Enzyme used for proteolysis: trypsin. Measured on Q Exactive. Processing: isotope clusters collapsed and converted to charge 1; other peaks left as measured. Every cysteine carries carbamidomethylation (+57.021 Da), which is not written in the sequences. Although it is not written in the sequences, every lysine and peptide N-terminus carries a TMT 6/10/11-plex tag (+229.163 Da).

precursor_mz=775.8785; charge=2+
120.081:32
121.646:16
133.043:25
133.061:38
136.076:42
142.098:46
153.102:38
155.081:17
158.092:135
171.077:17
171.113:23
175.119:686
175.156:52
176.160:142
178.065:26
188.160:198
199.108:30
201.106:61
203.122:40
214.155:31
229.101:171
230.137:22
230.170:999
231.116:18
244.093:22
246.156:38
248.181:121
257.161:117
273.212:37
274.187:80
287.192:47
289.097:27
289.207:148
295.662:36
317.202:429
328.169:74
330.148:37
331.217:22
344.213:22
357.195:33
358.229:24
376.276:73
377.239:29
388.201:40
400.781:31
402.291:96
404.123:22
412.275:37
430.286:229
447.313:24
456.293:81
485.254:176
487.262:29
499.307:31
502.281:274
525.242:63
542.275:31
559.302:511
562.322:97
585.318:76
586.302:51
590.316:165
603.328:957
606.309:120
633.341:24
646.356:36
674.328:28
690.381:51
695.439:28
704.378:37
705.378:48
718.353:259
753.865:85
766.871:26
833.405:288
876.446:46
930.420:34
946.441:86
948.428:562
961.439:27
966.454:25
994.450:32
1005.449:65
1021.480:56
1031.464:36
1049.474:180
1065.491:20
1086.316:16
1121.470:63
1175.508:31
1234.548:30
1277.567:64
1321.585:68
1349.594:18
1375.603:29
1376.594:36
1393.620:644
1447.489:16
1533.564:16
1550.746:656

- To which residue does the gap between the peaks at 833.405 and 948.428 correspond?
  The spacing of 115.023 matches aspartate (D), whose residue mass is 115.027.

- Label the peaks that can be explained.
  133.04 = imm(C(cam)), 158.09 = y1-NH3+, 171.11 = internal TP-CO, 175.12 = y1+, 199.11 = internal TP, 201.11 = internal PM-CO, 203.12 = internal MV-CO, 229.10 = internal PM, 230.17 = whole tag, 231.12 = internal MV, 244.09 = internal QD, 257.16 = y2-NH3+, 274.19 = y2+, 289.10 = internal CQ, 289.21 = a1+, 317.20 = b1+, 328.17 = internal PMV, 330.15 = internal TPM, 388.20 = y3-NH3+, 402.29 = a2+, 404.12 = internal CQD, 412.28 = b2-H2O+, 430.29 = b2+, 485.25 = y4-NH3+, 502.28 = y4+, 562.32 = a3+, 585.32 = y5-H2O+, 586.30 = y5-NH3+, 590.32 = b3+, 603.33 = y5+, 718.35 = y6+, 766.87 = prec-H2O++, 833.41 = b5+, 930.42 = b6-H2O+, 948.43 = b6+, 961.44 = y8+, 1021.48 = a7+, 1031.46 = b7-H2O+, 1049.47 = b7+, 1121.47 = y9+, 1234.55 = y10+, 1277.57 = b9+, 1550.75 = prec+

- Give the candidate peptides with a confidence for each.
  1. SLCQDDTPMVR | 0.99